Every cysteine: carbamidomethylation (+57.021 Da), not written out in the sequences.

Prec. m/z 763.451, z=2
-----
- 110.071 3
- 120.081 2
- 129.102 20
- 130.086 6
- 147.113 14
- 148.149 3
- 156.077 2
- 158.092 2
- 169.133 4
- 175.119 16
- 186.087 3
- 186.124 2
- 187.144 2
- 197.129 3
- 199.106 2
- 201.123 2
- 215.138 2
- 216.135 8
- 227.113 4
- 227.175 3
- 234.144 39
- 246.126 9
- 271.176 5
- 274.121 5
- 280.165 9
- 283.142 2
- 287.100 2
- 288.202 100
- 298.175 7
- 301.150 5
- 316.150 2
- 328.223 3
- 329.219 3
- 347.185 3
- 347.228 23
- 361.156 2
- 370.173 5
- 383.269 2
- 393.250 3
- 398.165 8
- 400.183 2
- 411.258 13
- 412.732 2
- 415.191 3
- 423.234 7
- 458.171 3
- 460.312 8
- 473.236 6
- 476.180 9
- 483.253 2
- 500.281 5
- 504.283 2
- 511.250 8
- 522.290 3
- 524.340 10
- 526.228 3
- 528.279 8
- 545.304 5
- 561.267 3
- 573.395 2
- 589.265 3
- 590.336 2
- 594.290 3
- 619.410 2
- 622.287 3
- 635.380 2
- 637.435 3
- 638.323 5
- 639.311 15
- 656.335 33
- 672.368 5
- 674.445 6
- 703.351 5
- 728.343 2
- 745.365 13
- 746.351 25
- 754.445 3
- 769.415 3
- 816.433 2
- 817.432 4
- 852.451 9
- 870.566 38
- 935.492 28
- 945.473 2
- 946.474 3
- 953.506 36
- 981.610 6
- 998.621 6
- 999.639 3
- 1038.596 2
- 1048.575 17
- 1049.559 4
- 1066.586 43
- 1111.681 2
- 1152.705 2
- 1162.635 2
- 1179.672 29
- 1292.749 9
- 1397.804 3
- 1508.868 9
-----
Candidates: {"KGDNLQPVTLILSK": 0.99}
Modifications: none; Bonds covered: 12 of 13; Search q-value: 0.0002; Measured neutral mass: 1524.887 Da; Stretches of unproven order: P7-V8
Ion assignments: {"y1-H2O": 129.102, "y1-NH3": 130.086, "y1": 147.113, "int(PV-CO)": 169.133, "b2": 186.124, "int(TL-CO)": 187.144, "int(PV)": 197.129, "int(VT)": 201.123, "int(TL)": 215.138, "y2-H2O": 216.135, "int(LI)": 227.175, "y2": 234.144, "int(PVT-H2O)": 280.165, "b3-H2O": 283.142, "int(GDN)": 287.100, "int(PVT)": 298.175, "b3": 301.150, "int(TLI)": 328.223, "y3-H2O": 329.219, "y3": 347.228, "b4-NH3": 398.165, "int(GDNL)": 400.183, "int(PVTL)": 411.258, "b4": 415.191, "y4": 460.312, "a5": 500.281, "b5-NH3": 511.250, "int(PVTLI)": 524.340, "b5": 528.279, "y5": 573.395, "b11²⁺": 590.336, "b6-H2O": 638.323, "b6-NH3": 639.311, "b6": 656.335, "y6": 674.445, "parent-H2O²⁺": 754.445, "b8": 852.451, "y8": 870.566, "b9-H2O": 935.492, "b9": 953.506, "y9": 998.621, "a10": 1038.596, "b10-H2O": 1048.575, "b10-NH3": 1049.559, "b10": 1066.586, "b11-NH3": 1162.635, "b11": 1179.672, "b12": 1292.749, "y13": 1397.804}

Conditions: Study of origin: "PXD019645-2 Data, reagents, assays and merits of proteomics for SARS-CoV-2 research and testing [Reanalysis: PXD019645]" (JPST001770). Protease used: trypsin. Spectra were acquired on Orbitrap Fusion Lumos.